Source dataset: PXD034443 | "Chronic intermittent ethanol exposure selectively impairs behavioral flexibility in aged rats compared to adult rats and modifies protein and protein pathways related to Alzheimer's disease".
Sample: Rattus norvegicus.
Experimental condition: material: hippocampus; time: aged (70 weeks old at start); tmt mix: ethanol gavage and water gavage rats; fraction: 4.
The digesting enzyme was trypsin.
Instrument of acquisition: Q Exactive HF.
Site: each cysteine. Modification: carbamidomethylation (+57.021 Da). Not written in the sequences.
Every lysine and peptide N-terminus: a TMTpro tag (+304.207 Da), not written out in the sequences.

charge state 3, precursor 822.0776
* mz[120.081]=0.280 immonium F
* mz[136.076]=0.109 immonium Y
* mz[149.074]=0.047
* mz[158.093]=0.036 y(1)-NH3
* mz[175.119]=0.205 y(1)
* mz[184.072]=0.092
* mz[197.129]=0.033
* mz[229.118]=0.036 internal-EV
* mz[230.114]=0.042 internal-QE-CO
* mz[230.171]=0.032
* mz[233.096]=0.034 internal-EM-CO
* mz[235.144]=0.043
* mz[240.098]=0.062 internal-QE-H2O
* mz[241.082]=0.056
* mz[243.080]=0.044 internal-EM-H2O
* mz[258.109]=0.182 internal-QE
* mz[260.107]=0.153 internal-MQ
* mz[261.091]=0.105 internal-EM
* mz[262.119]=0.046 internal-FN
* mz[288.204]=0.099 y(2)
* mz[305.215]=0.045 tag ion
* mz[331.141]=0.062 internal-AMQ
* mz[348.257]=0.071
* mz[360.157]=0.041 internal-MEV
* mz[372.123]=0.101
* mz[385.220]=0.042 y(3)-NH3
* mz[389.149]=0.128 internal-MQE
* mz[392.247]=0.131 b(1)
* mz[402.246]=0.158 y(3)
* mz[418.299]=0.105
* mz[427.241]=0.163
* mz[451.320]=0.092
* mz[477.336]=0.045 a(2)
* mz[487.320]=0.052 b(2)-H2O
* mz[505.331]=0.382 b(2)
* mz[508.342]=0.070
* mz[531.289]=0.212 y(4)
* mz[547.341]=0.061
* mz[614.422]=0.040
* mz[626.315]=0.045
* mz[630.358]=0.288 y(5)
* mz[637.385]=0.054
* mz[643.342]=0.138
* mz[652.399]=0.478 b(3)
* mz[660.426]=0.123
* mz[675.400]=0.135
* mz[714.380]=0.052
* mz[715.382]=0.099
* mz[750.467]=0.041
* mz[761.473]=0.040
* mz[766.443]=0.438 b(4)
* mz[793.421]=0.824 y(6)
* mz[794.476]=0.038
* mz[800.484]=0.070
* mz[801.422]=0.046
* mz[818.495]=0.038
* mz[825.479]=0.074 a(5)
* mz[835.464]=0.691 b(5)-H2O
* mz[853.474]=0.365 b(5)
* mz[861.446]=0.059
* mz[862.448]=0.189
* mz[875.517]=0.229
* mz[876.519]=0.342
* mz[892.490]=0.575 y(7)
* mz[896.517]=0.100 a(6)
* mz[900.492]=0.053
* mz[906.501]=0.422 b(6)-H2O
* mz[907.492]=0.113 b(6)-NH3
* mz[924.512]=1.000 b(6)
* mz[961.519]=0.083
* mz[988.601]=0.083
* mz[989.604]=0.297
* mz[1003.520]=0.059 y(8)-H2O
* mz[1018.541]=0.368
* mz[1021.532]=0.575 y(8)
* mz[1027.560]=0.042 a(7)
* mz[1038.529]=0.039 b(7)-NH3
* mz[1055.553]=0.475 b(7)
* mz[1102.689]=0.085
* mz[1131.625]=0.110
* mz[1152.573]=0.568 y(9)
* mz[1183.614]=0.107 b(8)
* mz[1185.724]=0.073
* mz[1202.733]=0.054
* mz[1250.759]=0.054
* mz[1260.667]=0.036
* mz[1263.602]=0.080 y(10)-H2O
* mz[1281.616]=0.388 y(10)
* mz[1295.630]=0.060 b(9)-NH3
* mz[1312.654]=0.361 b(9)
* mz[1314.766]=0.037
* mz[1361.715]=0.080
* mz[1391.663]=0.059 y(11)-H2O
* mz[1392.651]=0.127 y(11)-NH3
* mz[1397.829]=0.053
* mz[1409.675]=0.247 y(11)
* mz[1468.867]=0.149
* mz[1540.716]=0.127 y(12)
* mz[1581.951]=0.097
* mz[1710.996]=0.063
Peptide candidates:
#1 SIFNSAMQEMEVYVENIR 99%
PTMs: only the fixed ones
Formula: C101[13C]7H171N25[15N]2O34S2
Explained intensity: 72%
Bond coverage: 17 of 17
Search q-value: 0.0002